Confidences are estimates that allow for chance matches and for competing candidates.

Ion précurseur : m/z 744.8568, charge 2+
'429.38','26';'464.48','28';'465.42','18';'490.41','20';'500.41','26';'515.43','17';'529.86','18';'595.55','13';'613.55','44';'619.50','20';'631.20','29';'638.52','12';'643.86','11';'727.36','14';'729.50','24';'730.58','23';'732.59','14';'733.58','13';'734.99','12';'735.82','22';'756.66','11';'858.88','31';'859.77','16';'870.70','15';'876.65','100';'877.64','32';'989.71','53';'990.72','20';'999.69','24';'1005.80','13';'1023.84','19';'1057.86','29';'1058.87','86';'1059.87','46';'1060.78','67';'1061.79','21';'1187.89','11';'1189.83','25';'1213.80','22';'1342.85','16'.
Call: DLAEAIEQEDVEK
Estimated confidence: 99%
Modifications: none
Elemental formula: C62H101N15O27
Error: -0.1 ppm
Cleavages seen: 9 of 12
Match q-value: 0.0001
Order not fixed by the main ion series: D1-L2, E7-Q8, D10-V11
Fragment annotation: [(876.65, "y7"), (1060.78, "y9"), (989.71, "y8"), (613.55, "b6"), (877.64, "y7 M+1"), (631.20, "y11²⁺"), (429.38, "b4"), (500.41, "b5"), (1189.83, "y10"), (999.69, "b9"), (1213.80, "b11"), (1061.79, "y9 M+1"), (619.50, "y5"), (990.72, "y8 M+1"), (490.41, "y4"), (1342.85, "b12"), (870.70, "b8"), (595.55, "b6-H2O or y10²⁺")]

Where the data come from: The analysed material came from Selaginella moellendorffii. Experimental condition: run type: fraction series; material: green tissue; extract: native protein extract, size exclusion chromatography; fraction: SEC fraction 20. Digested with trypsin. Source instrument: Orbitrap Fusion Lumos. The fragment scans are low resolution (about ±0.5 m/z).